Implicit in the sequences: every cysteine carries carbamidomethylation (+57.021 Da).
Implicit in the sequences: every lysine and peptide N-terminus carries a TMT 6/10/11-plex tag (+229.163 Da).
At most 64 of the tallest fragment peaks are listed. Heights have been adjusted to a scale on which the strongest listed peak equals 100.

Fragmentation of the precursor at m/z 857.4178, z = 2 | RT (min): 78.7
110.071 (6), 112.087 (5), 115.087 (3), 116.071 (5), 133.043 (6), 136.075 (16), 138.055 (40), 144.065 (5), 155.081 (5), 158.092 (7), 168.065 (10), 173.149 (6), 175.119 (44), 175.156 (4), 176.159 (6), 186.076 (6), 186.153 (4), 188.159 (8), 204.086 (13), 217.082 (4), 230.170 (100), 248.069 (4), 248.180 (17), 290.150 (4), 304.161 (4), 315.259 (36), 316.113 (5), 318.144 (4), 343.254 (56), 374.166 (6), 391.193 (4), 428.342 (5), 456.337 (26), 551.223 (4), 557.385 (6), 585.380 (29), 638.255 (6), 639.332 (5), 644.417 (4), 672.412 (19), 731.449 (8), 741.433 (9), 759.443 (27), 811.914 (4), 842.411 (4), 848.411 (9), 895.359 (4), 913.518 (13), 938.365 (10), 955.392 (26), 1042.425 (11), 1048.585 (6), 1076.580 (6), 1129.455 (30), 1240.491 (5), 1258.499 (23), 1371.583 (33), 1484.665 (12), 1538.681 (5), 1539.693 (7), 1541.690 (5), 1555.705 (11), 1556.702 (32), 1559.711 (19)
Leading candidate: LLESSPGYSCSER
Reliability: confident, 99%
Modified residues: only the fixed ones
Monoisotopic mass: 1712.8242 Da
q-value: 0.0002
Protein's organism: Mus musculus
Residues the ladder does not order: P6-G7
Ion assignments:
110.071 6 ?
112.087 5 R-NH3 immonium
115.087 3 ?
116.071 5 ?
133.043 6 C(cam) immonium
136.075 16 Y immonium
138.055 40 ?
144.065 5 ?
155.081 5 int PG
158.092 7 y1-NH3
168.065 10 ?
173.149 6 ?
175.119 44 y1
175.156 4 ?
176.159 6 ?
186.076 6 ?
186.153 4 ?
188.159 8 ?
204.086 13 ?
217.082 4 int ES
230.170 100 tag ion
248.069 4 int SC
248.180 17 ?
290.150 4 ?
304.161 4 y2
315.259 36 a1
316.113 5 ?
318.144 4 int PGY
343.254 56 b1
374.166 6 y3-NH3
391.193 4 y3
428.342 5 a2
456.337 26 b2
551.223 4 y4
557.385 6 a3
585.380 29 b3
638.255 6 y5
639.332 5 ?
644.417 4 a4
672.412 19 b4
731.449 8 a5
741.433 9 b5-H2O
759.443 27 b5
811.914 4 ?
842.411 4 ?
848.411 9 precursor-H2O 2+
895.359 4 ?
913.518 13 b7
938.365 10 y8-NH3
955.392 26 y8
1042.425 11 y9
1048.585 6 a8
1076.580 6 b8
1129.455 30 y10
1240.491 5 y11-H2O
1258.499 23 y11
1371.583 33 y12
1484.665 12 ?
1538.681 5 ?
1539.693 7 ?
1541.690 5 ?
1555.705 11 ?
1556.702 32 ?
1559.711 19 ?

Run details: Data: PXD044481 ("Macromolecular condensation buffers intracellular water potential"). Sample species: Mus musculus. Experimental condition: material: primary lung fibroblasts; tmt channels: control, hypoosmotic, hyperosmotic, low temperature, high temperature (duplicates) mixed in one run. enzyme=trypsin. Instrument = Q Exactive; fragmentation = HCD.